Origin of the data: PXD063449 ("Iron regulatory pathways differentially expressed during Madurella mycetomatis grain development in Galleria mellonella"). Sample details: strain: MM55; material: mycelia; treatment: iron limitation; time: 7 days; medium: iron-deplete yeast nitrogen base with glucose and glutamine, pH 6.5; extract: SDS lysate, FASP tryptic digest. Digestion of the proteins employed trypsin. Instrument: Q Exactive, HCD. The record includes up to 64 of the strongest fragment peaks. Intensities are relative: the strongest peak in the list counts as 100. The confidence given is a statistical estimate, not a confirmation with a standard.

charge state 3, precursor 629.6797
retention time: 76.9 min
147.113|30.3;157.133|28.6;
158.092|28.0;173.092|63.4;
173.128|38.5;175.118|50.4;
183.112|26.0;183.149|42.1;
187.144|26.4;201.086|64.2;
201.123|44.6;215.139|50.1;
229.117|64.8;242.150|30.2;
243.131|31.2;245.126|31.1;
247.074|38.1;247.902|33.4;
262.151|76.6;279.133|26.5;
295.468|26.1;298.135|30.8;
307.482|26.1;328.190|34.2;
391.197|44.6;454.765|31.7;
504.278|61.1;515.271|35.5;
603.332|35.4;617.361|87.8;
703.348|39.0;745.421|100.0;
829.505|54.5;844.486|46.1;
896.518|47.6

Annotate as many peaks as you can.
{"175.118": "y1 +R", "262.151": "y2 +S", "391.197": "y3 +E", "504.278": "y4 +L", "617.361": "y5 +L", "745.421": "y6 +Q", "844.486": "y7 +V", "247.074": "b2 +MD", "158.092": "y1-NH3", "245.126": "y2-NH3"}

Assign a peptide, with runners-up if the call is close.
MDDKLVLVEVQLLESR, very high, 99%

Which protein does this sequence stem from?
PCI domain-containing protein (MMYC01_205542, A0A175VVC3), residues 160 to 175.